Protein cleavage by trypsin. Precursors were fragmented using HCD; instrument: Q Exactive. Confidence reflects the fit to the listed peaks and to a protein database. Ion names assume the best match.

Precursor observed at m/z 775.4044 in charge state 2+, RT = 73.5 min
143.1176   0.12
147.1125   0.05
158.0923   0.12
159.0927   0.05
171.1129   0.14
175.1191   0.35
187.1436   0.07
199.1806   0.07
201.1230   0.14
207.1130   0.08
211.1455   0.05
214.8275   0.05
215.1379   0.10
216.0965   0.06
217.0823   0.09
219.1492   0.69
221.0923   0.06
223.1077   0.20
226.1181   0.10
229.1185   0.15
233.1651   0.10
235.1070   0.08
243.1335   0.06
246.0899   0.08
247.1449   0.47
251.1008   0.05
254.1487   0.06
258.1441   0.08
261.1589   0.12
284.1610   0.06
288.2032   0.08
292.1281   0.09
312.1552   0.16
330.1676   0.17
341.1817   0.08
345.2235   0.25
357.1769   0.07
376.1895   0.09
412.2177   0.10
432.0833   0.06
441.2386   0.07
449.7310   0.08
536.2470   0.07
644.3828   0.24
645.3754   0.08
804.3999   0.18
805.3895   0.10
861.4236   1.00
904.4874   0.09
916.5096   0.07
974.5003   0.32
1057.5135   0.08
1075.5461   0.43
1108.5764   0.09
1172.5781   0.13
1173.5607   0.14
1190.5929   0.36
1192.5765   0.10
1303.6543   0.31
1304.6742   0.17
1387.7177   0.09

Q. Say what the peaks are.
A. 175.12 is y1; 288.20 is y2; 345.22 is y3; 644.38 is y6; 804.40 is y7; 861.42 is y8; 974.50 is y9; 1075.55 is y10; 1190.59 is y11; 1303.65 is y12; 247.14 is b2; 158.09 is y1-17; 1172.58 is y11-18; 1173.56 is y11-17; 219.15 is a2; 143.12 is internal LG-28; 171.11 is internal LG; 187.14 is internal TL-28; 201.12 is internal LD-28; 215.14 is internal TL; 217.08 is internal DT; 229.12 is internal LD; 233.17 is internal FL-28; 243.13 is internal LE; 261.16 is internal FL; 312.16 is internal LDT-18; 330.17 is internal LDT; 357.18 is internal GLEG; 376.19 is internal FLD

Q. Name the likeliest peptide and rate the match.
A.
1. VFLDTLGC[+57.0215]GLEGLR, confident

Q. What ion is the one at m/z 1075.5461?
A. m/z 1075.5461 represents y10, namely the last 10 residues (TLGCGLEGLR), charge 1+.

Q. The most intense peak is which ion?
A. The ion at m/z 861.4236 is y8, corresponding to the last 8 residues (GCGLEGLR), charge 1+.